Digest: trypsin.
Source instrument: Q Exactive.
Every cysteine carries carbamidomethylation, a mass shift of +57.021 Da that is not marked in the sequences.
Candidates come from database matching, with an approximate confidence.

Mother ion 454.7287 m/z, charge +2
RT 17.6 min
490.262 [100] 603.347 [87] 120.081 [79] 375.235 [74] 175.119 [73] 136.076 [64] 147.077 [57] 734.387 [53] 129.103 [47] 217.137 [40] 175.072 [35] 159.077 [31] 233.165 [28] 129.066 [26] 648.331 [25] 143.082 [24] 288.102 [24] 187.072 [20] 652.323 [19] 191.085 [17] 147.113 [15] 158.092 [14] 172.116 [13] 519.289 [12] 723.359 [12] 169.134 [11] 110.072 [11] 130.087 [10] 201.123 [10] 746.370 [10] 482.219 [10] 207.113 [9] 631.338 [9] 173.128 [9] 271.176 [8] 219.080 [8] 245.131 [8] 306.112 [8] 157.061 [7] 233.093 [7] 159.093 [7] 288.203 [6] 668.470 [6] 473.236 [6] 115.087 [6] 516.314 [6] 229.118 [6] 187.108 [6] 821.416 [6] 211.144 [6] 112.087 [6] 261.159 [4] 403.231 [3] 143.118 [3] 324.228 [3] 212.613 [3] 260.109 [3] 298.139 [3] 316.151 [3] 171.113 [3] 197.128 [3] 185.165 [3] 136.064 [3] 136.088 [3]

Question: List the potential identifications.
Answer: {"SSMIDSLR": "near certain, 99%"}

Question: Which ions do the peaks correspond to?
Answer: 175.119: y1, 288.203: y2, 375.235: y3, 490.262: y4, 603.347: y5, 734.387: y6, 821.416: y7, 175.072: b2, 306.112: b3, 158.092: y1-NH3, 271.176: y2-NH3, 473.236: y4-NH3, 157.061: b2-H2O, 288.102: b3-H2O, 147.077: a2, 173.128: int(SL-CO), 191.085: int(SM-CO), 201.123: int(SL), 217.137: int(MI-CO), 219.080: int(SM), 229.118: int(ID), 245.131: int(MI), 298.139: int(IDS-H2O), 316.151: int(IDS), 112.087: imm. R-NH3

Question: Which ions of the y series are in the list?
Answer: y1, y2, y3, y4, y5, y6 and y7.

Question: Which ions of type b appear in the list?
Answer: b2 and b3.

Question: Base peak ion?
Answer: The ion y4 accounts for m/z 490.262: the last 4 residues (DSLR), charge 1+.